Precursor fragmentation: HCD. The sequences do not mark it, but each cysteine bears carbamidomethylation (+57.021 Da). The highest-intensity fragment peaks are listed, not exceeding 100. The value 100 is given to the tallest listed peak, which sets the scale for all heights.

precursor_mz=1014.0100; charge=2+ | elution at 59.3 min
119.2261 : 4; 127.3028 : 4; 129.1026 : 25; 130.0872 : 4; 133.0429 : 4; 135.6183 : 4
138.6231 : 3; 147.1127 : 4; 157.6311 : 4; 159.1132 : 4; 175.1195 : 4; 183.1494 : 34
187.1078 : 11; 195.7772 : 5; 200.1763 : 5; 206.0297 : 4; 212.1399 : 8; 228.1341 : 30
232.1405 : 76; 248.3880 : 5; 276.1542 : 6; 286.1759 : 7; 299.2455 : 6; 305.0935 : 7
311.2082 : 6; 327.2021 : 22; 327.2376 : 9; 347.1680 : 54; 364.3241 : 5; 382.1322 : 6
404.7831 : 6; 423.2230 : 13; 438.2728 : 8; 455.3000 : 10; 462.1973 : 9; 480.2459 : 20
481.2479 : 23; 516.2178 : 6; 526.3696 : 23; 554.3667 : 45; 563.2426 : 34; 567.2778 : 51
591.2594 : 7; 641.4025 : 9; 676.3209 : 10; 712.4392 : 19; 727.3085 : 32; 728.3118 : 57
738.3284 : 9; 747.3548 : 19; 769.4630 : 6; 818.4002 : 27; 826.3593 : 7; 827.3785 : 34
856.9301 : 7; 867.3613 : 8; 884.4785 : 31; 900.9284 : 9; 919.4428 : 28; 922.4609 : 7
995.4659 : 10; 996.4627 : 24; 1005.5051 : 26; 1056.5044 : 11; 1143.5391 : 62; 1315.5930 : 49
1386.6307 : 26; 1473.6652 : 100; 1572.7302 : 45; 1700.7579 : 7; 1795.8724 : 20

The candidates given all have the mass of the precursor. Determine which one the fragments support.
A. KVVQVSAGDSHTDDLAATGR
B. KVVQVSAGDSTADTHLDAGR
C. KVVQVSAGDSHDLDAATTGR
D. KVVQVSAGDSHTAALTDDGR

Answer D: KVVQVSAGDSHTAALTDDGR. Totals of matched b and y ions: 19 for A, 17 for B, 18 for C and 24 for D.

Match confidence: 99%
Fragment assignments: VS-CO internal (159.1132), y1 (175.1195), VS internal (187.1078), a2 (200.1763), VQ internal (228.1341), y2 (232.1405), ALT internal (286.1759), a3 (299.2455), VVQ internal (327.2021), b3 (327.2376), y3 (347.1680), b4-NH3 (438.2728), b4 (455.3000), y4 (462.1973), a5 (526.3696), b5 (554.3667), y5 (563.2426), b6 (641.4025), y6 (676.3209), b7 (712.4392), y7 (747.3548), b8 (769.4630), y8 (818.4002), b9 (884.4785), y9 (919.4428), precursor-NH3++ (1005.5051), y10 (1056.5044), y11 (1143.5391), y13 (1315.5930), y14 (1386.6307), y15 (1473.6652), y16 (1572.7302), y17 (1700.7579), b18 (1795.8724)